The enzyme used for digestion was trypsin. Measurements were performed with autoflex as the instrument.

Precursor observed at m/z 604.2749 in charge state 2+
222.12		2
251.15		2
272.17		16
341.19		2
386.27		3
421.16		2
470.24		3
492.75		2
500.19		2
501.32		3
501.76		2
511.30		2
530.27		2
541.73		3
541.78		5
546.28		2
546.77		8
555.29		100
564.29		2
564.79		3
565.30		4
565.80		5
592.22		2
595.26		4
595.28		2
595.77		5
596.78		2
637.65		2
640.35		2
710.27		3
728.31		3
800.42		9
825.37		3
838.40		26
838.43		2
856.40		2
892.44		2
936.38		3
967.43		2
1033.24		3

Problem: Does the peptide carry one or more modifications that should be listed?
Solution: Yes, phosphorylation on S7.

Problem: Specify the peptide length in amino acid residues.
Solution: Residue count: 9.

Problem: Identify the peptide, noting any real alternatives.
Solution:
1. RKPEEES[+79.9663]PR (confidence 0.99)

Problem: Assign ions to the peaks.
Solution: y(2) at 272.17 | b(4) at 511.30 | b(5) at 640.35 | b(7) at 936.38 | y(3)-H3PO4 at 341.19 | y(3)-H2O at 421.16 | y(4)-H3PO4 at 470.24 | y(6)-H3PO4 at 728.31 | y(7)-H3PO4 at 825.37 | b(7)-H3PO4 at 838.40 | precursor-H3PO4^2 at 555.29 | precursor-H2O^2 at 595.28 | precursor-NH3^2 at 595.77